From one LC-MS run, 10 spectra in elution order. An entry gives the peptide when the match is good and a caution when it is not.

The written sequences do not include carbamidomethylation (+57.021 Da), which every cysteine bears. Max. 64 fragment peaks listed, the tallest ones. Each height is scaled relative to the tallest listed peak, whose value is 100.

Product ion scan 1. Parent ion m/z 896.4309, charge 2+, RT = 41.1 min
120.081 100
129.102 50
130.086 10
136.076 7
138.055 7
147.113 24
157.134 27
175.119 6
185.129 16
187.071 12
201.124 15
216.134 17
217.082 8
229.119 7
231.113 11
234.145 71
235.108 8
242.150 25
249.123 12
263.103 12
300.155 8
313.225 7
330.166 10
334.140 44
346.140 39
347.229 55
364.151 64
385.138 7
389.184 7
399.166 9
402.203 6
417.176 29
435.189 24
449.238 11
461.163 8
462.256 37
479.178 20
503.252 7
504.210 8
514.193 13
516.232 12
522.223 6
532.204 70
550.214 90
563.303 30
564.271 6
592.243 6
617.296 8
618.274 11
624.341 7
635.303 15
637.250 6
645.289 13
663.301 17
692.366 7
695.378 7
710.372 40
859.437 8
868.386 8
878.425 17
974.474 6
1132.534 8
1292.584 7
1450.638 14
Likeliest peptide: AIGVGTCSADYAGEKYK selected as M+2
Match probability: 0.55
Lower-ranked matches: none in contention
Annotated peaks: 147.113 y1 | 624.341 y5 | 695.378 y6 | 185.129 b2 | 242.150 b3 | 129.102 y1-H2O | 130.086 y1-NH3 | 157.134 a2 | 136.076 immonium Y

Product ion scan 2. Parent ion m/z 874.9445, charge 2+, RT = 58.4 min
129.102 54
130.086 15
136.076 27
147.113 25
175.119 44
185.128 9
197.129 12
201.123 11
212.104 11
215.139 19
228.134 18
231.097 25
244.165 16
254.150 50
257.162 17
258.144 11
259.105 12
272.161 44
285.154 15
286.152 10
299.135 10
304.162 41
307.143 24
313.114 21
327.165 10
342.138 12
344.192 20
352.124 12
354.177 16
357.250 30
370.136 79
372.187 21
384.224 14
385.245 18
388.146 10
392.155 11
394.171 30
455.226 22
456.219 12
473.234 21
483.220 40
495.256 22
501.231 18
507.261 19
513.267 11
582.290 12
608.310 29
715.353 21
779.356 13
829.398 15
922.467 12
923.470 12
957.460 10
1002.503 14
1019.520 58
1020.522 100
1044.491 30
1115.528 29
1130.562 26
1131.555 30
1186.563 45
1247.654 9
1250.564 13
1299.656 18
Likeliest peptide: LTGLIAASQNPM[Oxidation]CSIR selected as M+1
Match probability: 0.65
Lower-ranked matches: none in contention
Annotated peaks: 175.119 y1 | 779.356 y6 | 1250.564 y11 | 215.139 b2 | 272.161 b3 | 385.245 b4 | 715.353 y6-CH4SO | 829.398 y7-CH4SO | 957.460 y8-CH4SO | 1044.491 y9-CH4SO | 1115.528 y10-CH4SO | 1186.563 y11-CH4SO | 1299.656 y12-CH4SO | 197.129 b2-H2O | 254.150 b3-H2O | 244.165 a3 | 357.250 a4

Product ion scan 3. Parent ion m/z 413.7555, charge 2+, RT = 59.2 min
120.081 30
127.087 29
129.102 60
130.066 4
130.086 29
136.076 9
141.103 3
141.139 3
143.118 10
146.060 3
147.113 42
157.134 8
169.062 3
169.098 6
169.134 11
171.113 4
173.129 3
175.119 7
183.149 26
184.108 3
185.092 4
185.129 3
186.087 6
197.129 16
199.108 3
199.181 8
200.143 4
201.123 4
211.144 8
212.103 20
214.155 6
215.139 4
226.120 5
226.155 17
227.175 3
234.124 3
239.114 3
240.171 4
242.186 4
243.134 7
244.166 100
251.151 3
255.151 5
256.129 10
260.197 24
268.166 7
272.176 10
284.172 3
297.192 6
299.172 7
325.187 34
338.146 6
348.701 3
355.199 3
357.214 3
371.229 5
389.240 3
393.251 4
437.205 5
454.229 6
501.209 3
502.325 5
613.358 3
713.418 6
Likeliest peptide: none found

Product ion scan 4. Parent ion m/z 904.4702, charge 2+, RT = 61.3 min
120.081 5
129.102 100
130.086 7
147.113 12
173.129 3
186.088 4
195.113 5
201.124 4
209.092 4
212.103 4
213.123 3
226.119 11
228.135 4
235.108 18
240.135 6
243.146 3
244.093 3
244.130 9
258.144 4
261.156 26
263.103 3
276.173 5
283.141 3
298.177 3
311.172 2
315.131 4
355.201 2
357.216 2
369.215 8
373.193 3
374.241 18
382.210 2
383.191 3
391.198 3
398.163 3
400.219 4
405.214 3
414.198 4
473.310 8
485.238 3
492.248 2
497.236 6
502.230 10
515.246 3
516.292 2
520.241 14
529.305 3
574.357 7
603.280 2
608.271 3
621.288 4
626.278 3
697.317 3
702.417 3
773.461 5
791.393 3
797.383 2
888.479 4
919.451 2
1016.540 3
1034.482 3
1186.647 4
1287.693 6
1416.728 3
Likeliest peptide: DFKETGLQDAQTVLNK selected as M+1
Match probability: 0.99
Lower-ranked matches: none in contention
Cleavages seen: 13 of 15 | Order not shown by the fragments: D1-F2, G6-L7
Annotated peaks: 147.113 y1 | 261.156 y2 | 374.241 y3 | 473.310 y4 | 574.357 y5 | 702.417 y6 | 888.479 y8 | 1016.540 y9 | 1186.647 y11 | 1287.693 y12 | 1416.728 y13 | 263.103 b2 | 391.198 b3 | 520.241 b4 | 621.288 b5 | 791.393 b7 | 919.451 b8 | 1034.482 b9 | 129.102 y1-H2O | 130.086 y1-NH3 | 243.146 y2-H2O | 244.130 y2-NH3 | 357.216 y3-NH3 | 502.230 b4-H2O | 603.280 b5-H2O | 235.108 a2 | 492.248 a4 | 173.129 int. TV-CO | 201.124 int. TV | 228.135 int. LN | 240.135 int. KE-H2O | 244.093 int. QD | 258.144 int. KE | 276.173 int. FK | 315.131 int. QDA | 400.219 int. TGLQ | 405.214 int. FKE | 414.198 int. GLQD | 120.081 immonium F

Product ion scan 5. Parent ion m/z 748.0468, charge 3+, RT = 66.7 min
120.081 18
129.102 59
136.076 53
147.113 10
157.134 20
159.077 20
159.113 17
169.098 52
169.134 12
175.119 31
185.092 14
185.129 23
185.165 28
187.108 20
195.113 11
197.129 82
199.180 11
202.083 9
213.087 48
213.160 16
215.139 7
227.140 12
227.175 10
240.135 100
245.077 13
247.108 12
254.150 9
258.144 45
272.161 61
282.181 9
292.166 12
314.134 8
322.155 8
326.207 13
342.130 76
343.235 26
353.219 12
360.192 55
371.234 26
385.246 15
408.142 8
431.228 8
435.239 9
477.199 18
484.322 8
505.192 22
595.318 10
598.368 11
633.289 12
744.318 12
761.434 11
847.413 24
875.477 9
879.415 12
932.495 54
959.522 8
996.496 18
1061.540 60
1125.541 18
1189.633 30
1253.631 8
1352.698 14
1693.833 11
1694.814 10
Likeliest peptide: VSALLPDEYKEGNYNIIM[Oxidation]R selected as M+1
Match probability: 0.99
Lower-ranked matches: none in contention
Cleavages seen: 11 of 18 | Order not shown by the fragments: V1-S2, P6-Y9, G12-N15
Annotated peaks: 175.119 y1 | 322.155 y2 | 435.239 y3 | 996.496 y8 | 1125.541 y9 | 1253.631 y10 | 879.415 y14^2 | 187.108 b2 | 258.144 b3 | 371.234 b4 | 847.413 b15^2 | 484.322 y4-CH4SO | 598.368 y5-CH4SO | 761.434 y6-CH4SO | 875.477 y7-CH4SO | 932.495 y8-CH4SO | 1061.540 y9-CH4SO | 1189.633 y10-CH4SO | 1352.698 y11-CH4SO | 1693.833 y14-CH4SO | 169.098 b2-H2O | 240.135 b3-H2O | 353.219 b4-H2O | 159.113 a2 | 343.235 a4 | 254.150 int. SAL-H2O | 272.161 int. SAL | 342.130 int. PDE | 385.246 int. SALL | 408.142 int. DEY | 505.192 int. PDEY | 633.289 int. PDEYK | 136.076 immonium Y

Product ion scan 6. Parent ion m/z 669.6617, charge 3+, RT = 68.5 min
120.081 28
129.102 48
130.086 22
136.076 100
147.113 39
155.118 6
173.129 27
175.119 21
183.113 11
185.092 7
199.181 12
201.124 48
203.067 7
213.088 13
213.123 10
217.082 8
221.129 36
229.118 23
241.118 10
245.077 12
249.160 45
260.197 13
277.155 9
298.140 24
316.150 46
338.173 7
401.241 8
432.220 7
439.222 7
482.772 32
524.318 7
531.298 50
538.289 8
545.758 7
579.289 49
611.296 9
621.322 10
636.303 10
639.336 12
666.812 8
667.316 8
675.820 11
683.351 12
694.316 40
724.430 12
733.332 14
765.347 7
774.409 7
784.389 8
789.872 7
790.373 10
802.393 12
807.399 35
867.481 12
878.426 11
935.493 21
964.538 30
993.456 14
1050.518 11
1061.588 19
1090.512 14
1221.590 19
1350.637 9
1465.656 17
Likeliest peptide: LSDLIDEGNDKLDFNE[Methyl]R
Match probability: 0.90
Lower-ranked matches: none in contention
Cleavages seen: 13 of 16 | Order not shown by the fragments: L1-S2, G8-N9, N15-E16
Annotated peaks: 175.119 y1 | 432.220 y3 | 579.289 y4 | 694.316 y5 | 807.399 y6 | 935.493 y7 | 1050.518 y8 | 1221.590 y10 | 611.296 y10^2 | 1350.637 y11 | 675.820 y11^2 | 1465.656 y12 | 733.332 y12^2 | 789.872 y13^2 | 201.124 b2 | 316.150 b3 | 790.373 y6-NH3 | 666.812 y11-H2O^2 | 183.113 b2-H2O | 298.140 b3-H2O | 639.336 b6-H2O | 173.129 a2 | 203.067 int. SD | 217.082 int. DE-CO | 229.118 int. DL | 245.077 int. DE | 120.081 immonium F | 667.316 y11-H2O^2 isotope

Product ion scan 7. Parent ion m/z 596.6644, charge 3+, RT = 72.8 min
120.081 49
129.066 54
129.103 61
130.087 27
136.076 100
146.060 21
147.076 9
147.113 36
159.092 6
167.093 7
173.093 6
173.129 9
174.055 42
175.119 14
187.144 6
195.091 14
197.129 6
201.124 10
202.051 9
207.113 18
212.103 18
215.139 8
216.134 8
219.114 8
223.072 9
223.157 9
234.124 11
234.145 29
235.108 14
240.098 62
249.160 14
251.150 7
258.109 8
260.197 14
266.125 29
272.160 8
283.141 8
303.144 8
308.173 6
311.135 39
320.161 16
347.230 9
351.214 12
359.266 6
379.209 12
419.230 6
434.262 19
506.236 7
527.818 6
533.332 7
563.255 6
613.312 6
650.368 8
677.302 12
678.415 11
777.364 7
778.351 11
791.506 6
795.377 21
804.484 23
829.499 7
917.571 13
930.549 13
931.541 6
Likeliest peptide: EQAYIAGHISALVSLSK selected as M+1
Match probability: 0.99
Lower-ranked matches: none in contention
Cleavages seen: 9 of 16 | Order not shown by the fragments: E1-Q2, A3-G7, S10-L12
Annotated peaks: 147.113 y1 | 234.145 y2 | 347.230 y3 | 434.262 y4 | 533.332 y5 | 804.484 y8 | 917.571 y9 | 527.818 y10^2 | 258.109 b2 | 129.103 y1-H2O | 130.087 y1-NH3 | 216.134 y2-H2O | 240.098 b2-H2O | 311.135 b3-H2O | 266.125 int. AGH | 272.160 int. ISA | 308.173 int. GHI | 379.209 int. IAGH | 419.230 int. AYIA | 136.076 immonium Y

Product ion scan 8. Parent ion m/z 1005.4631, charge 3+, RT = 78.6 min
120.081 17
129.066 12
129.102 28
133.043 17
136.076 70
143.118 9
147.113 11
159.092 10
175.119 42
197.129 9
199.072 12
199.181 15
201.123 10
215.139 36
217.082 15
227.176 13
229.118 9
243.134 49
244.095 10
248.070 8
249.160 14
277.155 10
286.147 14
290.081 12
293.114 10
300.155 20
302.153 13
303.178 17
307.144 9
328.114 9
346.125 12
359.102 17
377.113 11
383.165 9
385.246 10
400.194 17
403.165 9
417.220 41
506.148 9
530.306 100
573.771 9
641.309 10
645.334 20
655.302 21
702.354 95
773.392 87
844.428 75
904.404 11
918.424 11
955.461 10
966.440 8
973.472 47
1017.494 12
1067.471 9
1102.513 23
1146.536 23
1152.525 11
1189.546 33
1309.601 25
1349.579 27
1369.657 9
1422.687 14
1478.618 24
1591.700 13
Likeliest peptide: LEGIDM[Oxidation]KDVEYIIECSEEAAGDINQR selected as M+1
Match probability: 0.99
Lower-ranked matches: none in contention
Cleavages seen: 20 of 25 | Order not shown by the fragments: L1-E2, I4-D8
Annotated peaks: 175.119 y1 | 303.178 y2 | 417.220 y3 | 530.306 y4 | 645.334 y5 | 702.354 y6 | 773.392 y7 | 844.428 y8 | 973.472 y9 | 1102.513 y10 | 1189.546 y11 | 1349.579 y12 | 1478.618 y13 | 1591.700 y14 | 243.134 b2 | 300.155 b3 | 918.424 b8 | 1017.494 b9 | 1146.536 b10 | 573.771 b10^2 | 1309.601 b11 | 655.302 b11^2 | 1422.687 b12 | 400.194 y3-NH3 | 955.461 y9-H2O | 904.404 b15-NH3^2 | 215.139 a2 | 129.066 int. AG | 199.072 int. SE-H2O | 199.181 int. II-CO | 201.123 int. ID-CO | 217.082 int. SE | 227.176 int. II | 229.118 int. ID | 244.095 int. AGD | 248.070 int. CS | 249.160 int. YI-CO | 277.155 int. YI | 290.081 int. EC | 293.114 int. EY | 328.114 int. SEE-H2O | 346.125 int. SEE | 359.102 int. ECS-H2O | 377.113 int. ECS | 403.165 int. IEC | 133.043 immonium C(cam) | 136.076 immonium Y

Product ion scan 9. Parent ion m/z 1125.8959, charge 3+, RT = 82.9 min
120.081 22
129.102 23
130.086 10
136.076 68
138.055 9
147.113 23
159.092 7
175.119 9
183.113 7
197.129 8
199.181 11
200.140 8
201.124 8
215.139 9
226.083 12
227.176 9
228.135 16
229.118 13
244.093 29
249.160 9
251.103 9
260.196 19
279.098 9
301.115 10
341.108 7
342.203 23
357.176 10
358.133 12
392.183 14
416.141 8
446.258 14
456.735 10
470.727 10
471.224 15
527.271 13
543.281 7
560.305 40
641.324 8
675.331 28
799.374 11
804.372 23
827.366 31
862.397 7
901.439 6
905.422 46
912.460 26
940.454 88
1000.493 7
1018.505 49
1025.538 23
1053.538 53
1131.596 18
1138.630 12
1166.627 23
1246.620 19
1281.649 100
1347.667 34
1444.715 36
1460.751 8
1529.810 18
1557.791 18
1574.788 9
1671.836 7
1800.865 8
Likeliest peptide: ASDRYSFIILDYINENLTDILTEDNGEIK selected as M+1
Match probability: 0.98
Lower-ranked matches: none in contention
Cleavages seen: 21 of 28 | Order not shown by the fragments: A1-F7, G26-E27
Annotated peaks: 147.113 y1 | 260.196 y2 | 446.258 y4 | 560.305 y5 | 675.331 y6 | 804.372 y7 | 905.422 y8 | 1018.505 y9 | 1131.596 y10 | 1246.620 y11 | 1347.667 y12 | 1460.751 y13 | 1574.788 y14 | 827.366 b7 | 940.454 b8 | 470.727 b8^2 | 1053.538 b9 | 527.271 b9^2 | 1166.627 b10 | 1281.649 b11 | 641.324 b11^2 | 1444.715 b12 | 1557.791 b13 | 1671.836 b14 | 1800.865 b15 | 129.102 y1-H2O | 130.086 y1-NH3 | 543.281 y5-NH3 | 1000.493 y9-H2O | 799.374 a7 | 912.460 a8 | 1025.538 a9 | 1138.630 a10 | 1529.810 a13 | 197.129 int. LT-H2O | 199.181 int. II-CO | 200.140 int. IN-CO | 201.124 int. LD-CO | 215.139 int. LT | 226.083 int. NE-H2O | 227.176 int. II | 228.135 int. IN | 229.118 int. LD | 244.093 int. NE | 251.103 int. YS | 279.098 int. DY | 301.115 int. NGE | 342.203 int. ILD | 357.176 int. INE | 358.133 int. NEN | 392.183 int. LDY | 416.141 int. EDNG | 120.081 immonium F | 136.076 immonium Y | 471.224 b8^2 isotope

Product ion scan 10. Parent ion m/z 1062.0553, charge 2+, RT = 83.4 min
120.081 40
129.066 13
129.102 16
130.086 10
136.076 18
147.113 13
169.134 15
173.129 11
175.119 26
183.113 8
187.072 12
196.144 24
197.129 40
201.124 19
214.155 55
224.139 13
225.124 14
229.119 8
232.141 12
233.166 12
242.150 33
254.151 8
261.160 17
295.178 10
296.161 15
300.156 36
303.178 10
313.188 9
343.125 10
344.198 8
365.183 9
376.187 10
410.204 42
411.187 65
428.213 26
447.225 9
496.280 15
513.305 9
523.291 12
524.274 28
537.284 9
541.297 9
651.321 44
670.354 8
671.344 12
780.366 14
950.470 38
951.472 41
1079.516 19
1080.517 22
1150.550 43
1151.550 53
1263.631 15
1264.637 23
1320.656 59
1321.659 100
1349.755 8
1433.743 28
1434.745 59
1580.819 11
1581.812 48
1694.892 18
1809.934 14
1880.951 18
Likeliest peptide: QIADLFLGLAEGLEGGSFAGR selected as M+2
Match probability: 0.99
Lower-ranked matches: none in contention
Cleavages seen: 16 of 20 | Order not shown by the fragments: Q1-I2, G12-L13, S17-F18
Annotated peaks: 175.119 y1 | 232.141 y2 | 303.178 y3 | 537.284 y5 | 651.321 y7 | 780.366 y8 | 950.470 y10 | 1079.516 y11 | 1150.550 y12 | 1263.631 y13 | 1320.656 y14 | 1433.743 y15 | 1580.819 y16 | 242.150 b2 | 313.188 b3 | 428.213 b4 | 541.297 b5 | 224.139 b2-H2O | 225.124 b2-NH3 | 295.178 b3-H2O | 296.161 b3-NH3 | 410.204 b4-H2O | 411.187 b4-NH3 | 523.291 b5-H2O | 524.274 b5-NH3 | 670.354 b6-H2O | 671.344 b6-NH3 | 214.155 a2 | 513.305 a5 | 129.066 int. AG | 187.072 int. AD | 201.124 int. DL-CO | 229.119 int. DL | 233.166 int. LF-CO | 261.160 int. LF | 300.156 int. IAD | 376.187 int. DLF | 447.225 int. ADLF | 120.081 immonium F | 951.472 y10 isotope | 1080.517 y11 isotope | 1151.550 y12 isotope | 1264.637 y13 isotope | 1321.659 y14 isotope | 1434.745 y15 isotope | 1581.812 y16 isotope

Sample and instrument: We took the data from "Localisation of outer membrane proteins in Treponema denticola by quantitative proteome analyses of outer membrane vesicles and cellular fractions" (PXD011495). In terms of species, the sample is from Treponema denticola ATCC 35405. Cleaved with trypsin. MS/MS on Q Exactive, fragmentation by HCD.